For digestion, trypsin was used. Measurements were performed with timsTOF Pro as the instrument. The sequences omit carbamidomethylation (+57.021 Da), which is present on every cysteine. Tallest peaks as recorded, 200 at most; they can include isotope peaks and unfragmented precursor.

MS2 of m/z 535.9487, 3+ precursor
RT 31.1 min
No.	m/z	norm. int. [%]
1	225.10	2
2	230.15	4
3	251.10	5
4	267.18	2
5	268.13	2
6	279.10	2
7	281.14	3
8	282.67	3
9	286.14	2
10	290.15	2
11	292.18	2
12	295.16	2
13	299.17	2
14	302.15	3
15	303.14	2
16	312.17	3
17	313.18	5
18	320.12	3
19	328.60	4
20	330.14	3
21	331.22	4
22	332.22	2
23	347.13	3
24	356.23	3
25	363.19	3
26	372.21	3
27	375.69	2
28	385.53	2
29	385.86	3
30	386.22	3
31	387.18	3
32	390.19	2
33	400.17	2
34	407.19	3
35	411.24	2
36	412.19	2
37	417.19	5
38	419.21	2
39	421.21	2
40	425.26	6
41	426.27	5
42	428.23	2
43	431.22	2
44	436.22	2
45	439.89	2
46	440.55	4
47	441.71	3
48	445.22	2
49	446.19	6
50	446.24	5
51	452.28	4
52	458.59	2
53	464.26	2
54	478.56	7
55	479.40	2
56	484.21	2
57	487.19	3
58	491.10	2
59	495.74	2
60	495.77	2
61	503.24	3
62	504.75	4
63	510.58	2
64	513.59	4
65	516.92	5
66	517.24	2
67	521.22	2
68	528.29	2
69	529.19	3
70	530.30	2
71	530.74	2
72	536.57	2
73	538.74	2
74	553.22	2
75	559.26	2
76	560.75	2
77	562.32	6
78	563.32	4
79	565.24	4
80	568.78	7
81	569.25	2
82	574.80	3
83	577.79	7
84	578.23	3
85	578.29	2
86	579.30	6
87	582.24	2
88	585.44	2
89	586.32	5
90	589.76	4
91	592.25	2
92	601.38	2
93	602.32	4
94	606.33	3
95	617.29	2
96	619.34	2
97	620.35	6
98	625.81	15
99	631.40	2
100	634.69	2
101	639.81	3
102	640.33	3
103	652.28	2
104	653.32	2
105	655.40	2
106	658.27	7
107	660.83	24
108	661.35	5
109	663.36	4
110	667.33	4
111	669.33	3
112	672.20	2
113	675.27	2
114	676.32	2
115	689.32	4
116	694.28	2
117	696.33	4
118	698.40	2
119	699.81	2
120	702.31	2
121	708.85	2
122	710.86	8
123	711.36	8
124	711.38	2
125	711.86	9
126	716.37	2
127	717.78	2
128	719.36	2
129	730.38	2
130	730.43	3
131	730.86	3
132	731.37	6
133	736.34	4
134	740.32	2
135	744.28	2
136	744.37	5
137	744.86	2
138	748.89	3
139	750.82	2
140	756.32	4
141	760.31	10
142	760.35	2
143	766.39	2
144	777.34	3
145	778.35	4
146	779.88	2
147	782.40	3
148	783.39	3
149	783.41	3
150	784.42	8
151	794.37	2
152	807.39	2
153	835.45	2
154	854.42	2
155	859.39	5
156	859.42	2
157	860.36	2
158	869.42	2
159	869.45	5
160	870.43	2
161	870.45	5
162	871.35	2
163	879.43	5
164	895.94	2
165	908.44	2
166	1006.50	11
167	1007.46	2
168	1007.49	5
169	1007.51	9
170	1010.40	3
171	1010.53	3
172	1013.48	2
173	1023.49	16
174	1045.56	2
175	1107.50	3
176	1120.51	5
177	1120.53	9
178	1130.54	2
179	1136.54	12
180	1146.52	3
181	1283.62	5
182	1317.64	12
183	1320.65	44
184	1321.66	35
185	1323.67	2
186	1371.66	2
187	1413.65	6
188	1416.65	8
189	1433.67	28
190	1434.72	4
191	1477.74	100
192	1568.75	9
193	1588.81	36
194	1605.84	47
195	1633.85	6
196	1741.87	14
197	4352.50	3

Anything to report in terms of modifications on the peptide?
No, there is none to report.

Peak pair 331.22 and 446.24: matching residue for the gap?
Gap: 115.02 | Match: aspartate (D) | Residue mass: 115.03

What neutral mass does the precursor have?
Evaluating 3 × (m/z − 1.00728) gives 1604.824 Da.

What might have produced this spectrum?
KGVAINFVTDDDRR - very high, 99%

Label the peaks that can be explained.
267.18 -> b3-H2O | 281.14 -> y4^2 | 292.18 -> b6^2 | 299.17 -> int AIN | 330.14 -> y5-NH3^2 | 331.22 -> y2 | 332.22 -> y2 iso1 | 356.23 -> b4 | 446.24 -> y3 | 452.28 -> b5-NH3 | 503.24 -> y8-H2O^2 | 560.75 -> y9-NH3^2 | 617.29 -> y10-NH3^2 | 625.81 -> y10^2 | 710.86 -> y12^2 | 711.36 -> y12^2 iso1 | 711.86 -> y12^2 iso2 | 716.37 -> b13^2 | 730.38 -> y13-H2O^2 | 730.43 -> b7 | 730.86 -> y13-NH3^2 | 731.37 -> y13-NH3^2 iso1 | 760.31 -> y6-NH3 | 777.34 -> y6 | 859.39 -> y7-NH3 | 1023.49 -> y8 | 1045.56 -> b10 | 1120.51 -> y9-NH3 | 1477.74 -> y13 | 1605.84 -> parent

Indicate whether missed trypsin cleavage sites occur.
The enzyme failed to cut after K1 and R13, giving a count of 2.

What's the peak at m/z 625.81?
m/z 625.81: y10^2, the last 10 residues (INFVTDDDRR), charge 2+.

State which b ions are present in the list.
b4, b6, b7, b10 and b13.